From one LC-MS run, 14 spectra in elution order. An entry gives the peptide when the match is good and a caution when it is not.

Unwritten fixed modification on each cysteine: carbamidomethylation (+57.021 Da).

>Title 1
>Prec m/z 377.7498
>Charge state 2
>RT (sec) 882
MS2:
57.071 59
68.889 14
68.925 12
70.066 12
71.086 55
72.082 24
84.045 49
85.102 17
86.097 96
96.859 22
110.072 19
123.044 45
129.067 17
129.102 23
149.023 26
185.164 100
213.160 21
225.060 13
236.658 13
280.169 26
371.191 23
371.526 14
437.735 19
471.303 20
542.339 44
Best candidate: VIAPARK (0.40) / something else (0.60)
Measured neutral mass: 753.485 Da
Annotation: y4 at 471.303; y5 at 542.339; b2 at 213.160; y1-18 at 129.102; a2 at 185.164; imm P at 70.066; imm V at 72.082; imm L/I at 86.097

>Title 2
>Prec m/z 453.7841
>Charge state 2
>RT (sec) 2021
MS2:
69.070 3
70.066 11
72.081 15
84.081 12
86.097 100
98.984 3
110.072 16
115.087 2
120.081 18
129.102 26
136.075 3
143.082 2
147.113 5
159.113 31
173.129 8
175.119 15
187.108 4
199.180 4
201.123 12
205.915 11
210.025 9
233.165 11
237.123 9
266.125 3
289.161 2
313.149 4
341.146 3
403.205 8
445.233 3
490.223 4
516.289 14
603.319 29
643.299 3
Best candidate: no confident match
Measured neutral mass: 905.554 Da

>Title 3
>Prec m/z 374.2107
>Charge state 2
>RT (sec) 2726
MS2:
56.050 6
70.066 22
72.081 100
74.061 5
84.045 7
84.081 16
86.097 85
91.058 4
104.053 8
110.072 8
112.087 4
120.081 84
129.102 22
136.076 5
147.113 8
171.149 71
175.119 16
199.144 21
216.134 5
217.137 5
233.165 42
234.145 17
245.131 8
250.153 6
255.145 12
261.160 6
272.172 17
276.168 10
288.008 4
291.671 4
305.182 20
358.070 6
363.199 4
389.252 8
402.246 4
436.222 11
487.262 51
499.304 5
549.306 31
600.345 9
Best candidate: no peptide assigned
Measured neutral mass: 746.407 Da

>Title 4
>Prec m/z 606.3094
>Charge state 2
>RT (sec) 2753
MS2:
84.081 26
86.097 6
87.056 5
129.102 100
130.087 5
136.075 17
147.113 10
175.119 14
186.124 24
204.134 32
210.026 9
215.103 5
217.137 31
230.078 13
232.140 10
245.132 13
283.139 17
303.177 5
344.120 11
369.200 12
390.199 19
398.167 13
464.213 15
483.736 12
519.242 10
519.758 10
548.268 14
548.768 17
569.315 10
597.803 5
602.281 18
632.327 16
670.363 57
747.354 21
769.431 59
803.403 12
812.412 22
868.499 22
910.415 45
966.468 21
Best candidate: unassigned
Measured neutral mass: 1210.604 Da

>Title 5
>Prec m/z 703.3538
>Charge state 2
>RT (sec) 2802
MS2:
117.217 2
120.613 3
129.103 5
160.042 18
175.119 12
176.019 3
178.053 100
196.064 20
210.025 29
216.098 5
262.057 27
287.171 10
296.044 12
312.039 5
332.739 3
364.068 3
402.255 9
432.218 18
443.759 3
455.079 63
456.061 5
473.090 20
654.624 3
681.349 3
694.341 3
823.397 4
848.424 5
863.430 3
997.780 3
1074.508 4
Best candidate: SAGVLDTSSADARR (0.75) / something else (0.25)
Measured neutral mass: 1404.693 Da
Annotation: y1 at 175.119; y3 at 402.255; y8 at 863.430; y8^2+ at 432.218; b3 at 216.098; y10-17 at 1074.508; prec-18^2+ at 694.341

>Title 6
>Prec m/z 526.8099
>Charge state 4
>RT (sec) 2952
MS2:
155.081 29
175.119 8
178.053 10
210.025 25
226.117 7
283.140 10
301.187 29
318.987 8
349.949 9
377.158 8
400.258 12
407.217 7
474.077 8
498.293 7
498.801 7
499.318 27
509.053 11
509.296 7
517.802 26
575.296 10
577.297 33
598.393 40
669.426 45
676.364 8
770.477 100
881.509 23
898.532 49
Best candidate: no confident match
Measured neutral mass: 2103.210 Da

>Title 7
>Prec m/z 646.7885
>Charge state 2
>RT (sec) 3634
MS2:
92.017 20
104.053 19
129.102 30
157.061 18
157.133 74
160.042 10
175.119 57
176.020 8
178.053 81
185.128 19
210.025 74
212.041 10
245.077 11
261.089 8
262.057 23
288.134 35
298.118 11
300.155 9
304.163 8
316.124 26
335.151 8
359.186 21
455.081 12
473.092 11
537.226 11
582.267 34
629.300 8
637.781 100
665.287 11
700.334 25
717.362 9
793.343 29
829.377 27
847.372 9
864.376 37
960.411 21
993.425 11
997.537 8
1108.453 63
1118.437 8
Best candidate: EWMEAGERER (0.90)
Error: +0.7 ppm | Protein's organism: Pseudomonas aeruginosa | Measured neutral mass: 1291.562 Da
Annotation: y1 at 175.119; y2 at 304.163; y6 at 717.362; y6^2+ at 359.186; y9^2+ at 582.267; b2 at 316.124; b9 at 1118.437; y5-17 at 629.300; y6-17 at 700.334; y7-17 at 829.377; y8-17 at 960.411; b2-18 at 298.118; a2 at 288.134; prec-18^2+ at 637.781; ME internal at 261.089; imm M at 104.053

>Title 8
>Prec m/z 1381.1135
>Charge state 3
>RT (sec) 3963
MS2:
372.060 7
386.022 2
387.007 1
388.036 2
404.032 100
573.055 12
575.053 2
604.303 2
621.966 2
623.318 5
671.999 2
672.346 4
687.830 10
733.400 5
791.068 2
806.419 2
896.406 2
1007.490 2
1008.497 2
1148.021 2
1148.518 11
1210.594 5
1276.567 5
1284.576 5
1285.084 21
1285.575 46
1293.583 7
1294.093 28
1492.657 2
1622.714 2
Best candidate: none found
Measured neutral mass: 4140.319 Da

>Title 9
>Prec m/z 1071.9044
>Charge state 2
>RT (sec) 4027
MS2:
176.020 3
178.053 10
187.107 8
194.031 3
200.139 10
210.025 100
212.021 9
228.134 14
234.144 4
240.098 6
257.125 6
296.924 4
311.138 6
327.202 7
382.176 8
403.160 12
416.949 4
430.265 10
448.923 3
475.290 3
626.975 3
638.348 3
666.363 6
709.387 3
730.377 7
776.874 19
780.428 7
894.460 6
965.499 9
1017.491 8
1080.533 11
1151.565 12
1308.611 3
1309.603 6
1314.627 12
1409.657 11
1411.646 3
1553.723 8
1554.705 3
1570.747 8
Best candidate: unknown
Measured neutral mass: 2141.794 Da

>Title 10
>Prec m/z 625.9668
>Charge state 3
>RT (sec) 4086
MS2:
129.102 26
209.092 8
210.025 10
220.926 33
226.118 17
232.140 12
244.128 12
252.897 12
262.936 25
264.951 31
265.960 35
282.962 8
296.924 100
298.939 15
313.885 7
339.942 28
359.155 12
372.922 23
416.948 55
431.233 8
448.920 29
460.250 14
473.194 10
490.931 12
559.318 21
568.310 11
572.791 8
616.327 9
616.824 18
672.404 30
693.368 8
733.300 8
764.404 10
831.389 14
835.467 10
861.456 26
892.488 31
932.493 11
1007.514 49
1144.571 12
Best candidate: unknown
Measured neutral mass: 1874.879 Da

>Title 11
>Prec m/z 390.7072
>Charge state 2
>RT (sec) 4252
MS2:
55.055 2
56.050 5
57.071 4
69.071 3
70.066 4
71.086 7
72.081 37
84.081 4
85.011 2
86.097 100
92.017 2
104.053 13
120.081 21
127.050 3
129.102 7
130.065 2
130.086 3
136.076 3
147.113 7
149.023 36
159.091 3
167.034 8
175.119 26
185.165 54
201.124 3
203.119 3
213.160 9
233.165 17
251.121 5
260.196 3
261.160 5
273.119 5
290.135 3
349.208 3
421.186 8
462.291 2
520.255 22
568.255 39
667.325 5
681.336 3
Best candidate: none found
Measured neutral mass: 779.400 Da

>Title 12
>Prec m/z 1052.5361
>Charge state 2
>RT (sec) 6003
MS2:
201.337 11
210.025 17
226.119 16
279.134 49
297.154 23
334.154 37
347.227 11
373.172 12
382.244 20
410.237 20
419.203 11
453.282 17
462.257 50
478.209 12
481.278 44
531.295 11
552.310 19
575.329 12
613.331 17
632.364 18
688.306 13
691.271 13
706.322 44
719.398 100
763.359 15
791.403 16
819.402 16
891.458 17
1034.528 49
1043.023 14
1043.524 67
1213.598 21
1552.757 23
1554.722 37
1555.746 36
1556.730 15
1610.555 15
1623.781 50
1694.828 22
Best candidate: AIPAGALPASDDRMLYWTR (0.50) / something else (0.50)
Measured neutral mass: 2103.058 Da
Annotation: y13 at 1623.781; y14 at 1694.828; b5 at 410.237; b6 at 481.278; a5 at 382.244; a6 at 453.282; prec-18^2+ at 1043.524; PAG internal at 226.119; PAGA internal at 297.154

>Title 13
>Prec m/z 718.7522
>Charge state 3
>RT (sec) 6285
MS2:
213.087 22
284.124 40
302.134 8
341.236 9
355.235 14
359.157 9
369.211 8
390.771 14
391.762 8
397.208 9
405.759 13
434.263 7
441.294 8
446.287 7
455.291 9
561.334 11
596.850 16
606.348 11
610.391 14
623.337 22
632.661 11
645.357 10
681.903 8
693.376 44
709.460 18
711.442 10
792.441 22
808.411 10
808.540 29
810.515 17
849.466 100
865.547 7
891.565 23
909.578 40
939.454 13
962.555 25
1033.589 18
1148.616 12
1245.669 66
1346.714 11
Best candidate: unassigned
Measured neutral mass: 2153.235 Da

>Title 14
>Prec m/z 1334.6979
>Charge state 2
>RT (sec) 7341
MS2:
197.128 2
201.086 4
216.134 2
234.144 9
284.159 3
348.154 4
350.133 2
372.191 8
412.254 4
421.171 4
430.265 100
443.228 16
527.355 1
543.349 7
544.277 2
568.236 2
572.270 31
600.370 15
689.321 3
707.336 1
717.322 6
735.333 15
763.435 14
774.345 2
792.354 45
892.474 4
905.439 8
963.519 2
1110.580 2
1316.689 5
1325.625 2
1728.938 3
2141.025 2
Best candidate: not identified
Measured neutral mass: 2667.381 Da

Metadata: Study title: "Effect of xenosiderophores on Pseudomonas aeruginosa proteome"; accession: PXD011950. The biological material was derived from Pseudomonas aeruginosa PAO1. Experimental condition: strain: PAO1; material: cell lysate; medium: iron-starvation medium. Protein digestion was performed with trypsin. The mass spectrometer used for acquisition was Q Exactive.